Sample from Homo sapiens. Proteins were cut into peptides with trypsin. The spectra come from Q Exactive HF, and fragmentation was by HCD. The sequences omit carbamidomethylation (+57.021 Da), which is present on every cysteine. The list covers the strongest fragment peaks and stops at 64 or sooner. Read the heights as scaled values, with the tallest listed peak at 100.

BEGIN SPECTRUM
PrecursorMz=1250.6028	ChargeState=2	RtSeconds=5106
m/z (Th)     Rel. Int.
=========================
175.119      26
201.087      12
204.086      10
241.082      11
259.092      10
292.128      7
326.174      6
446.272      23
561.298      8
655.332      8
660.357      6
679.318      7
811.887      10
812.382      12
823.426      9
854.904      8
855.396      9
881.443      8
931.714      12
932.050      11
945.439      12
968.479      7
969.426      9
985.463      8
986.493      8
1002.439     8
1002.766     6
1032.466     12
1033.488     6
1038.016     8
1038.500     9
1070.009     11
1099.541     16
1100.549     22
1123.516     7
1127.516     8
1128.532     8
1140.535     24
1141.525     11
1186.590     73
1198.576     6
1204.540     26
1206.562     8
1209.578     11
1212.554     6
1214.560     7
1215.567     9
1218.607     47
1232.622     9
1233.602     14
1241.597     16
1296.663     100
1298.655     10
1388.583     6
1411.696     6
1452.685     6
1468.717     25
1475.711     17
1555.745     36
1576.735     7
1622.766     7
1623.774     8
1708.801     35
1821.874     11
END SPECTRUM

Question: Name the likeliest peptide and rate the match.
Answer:
1) FVDGLM[+15.9949]IH[+15.9949]SGDPVNYYVDTAVR, high

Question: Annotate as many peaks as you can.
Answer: 175.119 = y1 | 446.272 = y4 | 561.298 = y5 | 660.357 = y6 | 679.318 = b6 | 823.426 = y7 | 854.904 = y15++ | 945.439 = b8 | 968.479 = y8-H2O | 986.493 = y8 | 1032.466 = b9 | 1038.016 = y19-CH4SO++ | 1070.009 = y19++ | 1100.549 = y9 | 1127.516 = y20++ | 1140.535 = b11-CH4SO | 1204.540 = b11 | 1241.597 = precursor-H2O++ | 1296.663 = y11 | 1411.696 = y12 | 1468.717 = y13 | 1555.745 = y14 | 1708.801 = y15 | 1821.874 = y16